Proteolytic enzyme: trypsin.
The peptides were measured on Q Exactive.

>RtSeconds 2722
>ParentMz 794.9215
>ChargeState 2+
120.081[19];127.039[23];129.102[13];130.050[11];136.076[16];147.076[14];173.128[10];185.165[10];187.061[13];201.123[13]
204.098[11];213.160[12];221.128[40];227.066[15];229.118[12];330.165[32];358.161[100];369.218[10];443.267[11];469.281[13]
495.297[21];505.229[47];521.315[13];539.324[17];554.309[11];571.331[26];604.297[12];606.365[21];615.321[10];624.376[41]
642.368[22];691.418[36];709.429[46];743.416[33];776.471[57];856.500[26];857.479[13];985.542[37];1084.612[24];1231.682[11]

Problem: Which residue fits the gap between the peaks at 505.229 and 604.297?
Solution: A difference of 99.068 is observed; it matches valine (V), residue mass 99.068.

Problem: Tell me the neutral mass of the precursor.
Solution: The m/z less the proton mass (1.00728), all multiplied by 2, is 1587.828 Da.

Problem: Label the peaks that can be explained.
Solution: 120.081 immonium F, 129.102 y_1-H2O, 130.050 b_1, 201.123 int. DL-CO, 227.066 b_2-H2O, 229.118 int. DL, 330.165 a_3, 358.161 b_3, 505.229 b_4, 554.309 y_5-NH3, 571.331 y_5, 604.297 b_5, 642.368 y_6, 743.416 y_7, 856.500 y_8, 985.542 y_9, 1084.612 y_10, 1231.682 y_11

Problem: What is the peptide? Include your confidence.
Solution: (+42.01)-SDLFVELTAPNGRK (secure, 99%)

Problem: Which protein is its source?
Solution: aldehyde dehydrogenase (NAD(+)) (CC77DRAFT_1069422, A0A177E3I6, Alternaria alternata), residues 2 to 15 (shared; other genes: 1).